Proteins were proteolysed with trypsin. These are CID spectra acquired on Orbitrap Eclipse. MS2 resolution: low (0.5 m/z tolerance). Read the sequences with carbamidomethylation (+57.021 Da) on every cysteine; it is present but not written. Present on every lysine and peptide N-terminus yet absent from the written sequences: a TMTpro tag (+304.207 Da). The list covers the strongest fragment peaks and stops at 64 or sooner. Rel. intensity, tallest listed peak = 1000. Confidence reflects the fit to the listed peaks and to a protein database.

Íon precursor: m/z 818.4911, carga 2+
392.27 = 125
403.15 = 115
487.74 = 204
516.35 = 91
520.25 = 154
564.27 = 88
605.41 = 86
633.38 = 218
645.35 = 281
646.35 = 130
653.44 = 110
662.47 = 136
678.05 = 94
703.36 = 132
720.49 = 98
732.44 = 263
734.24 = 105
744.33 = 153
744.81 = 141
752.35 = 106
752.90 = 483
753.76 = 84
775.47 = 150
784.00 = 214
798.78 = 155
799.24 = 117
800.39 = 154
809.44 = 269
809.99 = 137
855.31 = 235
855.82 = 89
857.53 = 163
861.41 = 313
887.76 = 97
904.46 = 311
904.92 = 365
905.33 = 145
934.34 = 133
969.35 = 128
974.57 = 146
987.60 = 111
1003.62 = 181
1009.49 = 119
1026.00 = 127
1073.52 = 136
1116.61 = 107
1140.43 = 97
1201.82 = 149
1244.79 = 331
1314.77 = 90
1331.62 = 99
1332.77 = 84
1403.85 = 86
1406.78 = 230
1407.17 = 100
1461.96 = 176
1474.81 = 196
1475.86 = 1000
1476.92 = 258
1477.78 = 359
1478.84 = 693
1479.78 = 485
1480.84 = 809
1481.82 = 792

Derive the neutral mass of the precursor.
Subtract 1.00728 from the m/z and multiply the result by 2: 1634.968 Da.

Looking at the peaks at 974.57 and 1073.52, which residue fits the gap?
Between the peaks lies a gap of 98.95, matching valine (V), for which the residue mass is 99.07.

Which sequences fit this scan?
1) SQIVEIVQLFR | 0.99

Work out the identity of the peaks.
[(392.27, "b1+"), (520.25, "b2+"), (605.41, "a3+"), (633.38, "b3+"), (645.35, "y5-NH3+"), (646.35, "y5-NH3+ 13C"), (662.47, "y5+"), (732.44, "b4+"), (775.47, "y6+"), (809.44, "parent-H2O++"), (861.41, "b5+"), (904.46, "y7+"), (974.57, "b6+"), (1003.62, "y8+"), (1073.52, "b7+"), (1116.61, "y9+"), (1201.82, "b8+"), (1244.79, "y10+"), (1314.77, "b9+"), (1461.96, "b10+")]

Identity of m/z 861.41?
At m/z 861.41: b5+, corresponding to the first 5 residues (SQIVE), charge 1+.

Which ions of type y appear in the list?
y5, y6, y7, y8, y9 and y10.

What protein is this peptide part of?
Acetolactate synthase small subunit (KY5_5672, A0A291QFX6), residues 101 to 111; it is shared, with other genes numbering 1.

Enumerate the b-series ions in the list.
b1, b2, b3, b4, b5, b6, b7, b8, b9 and b10.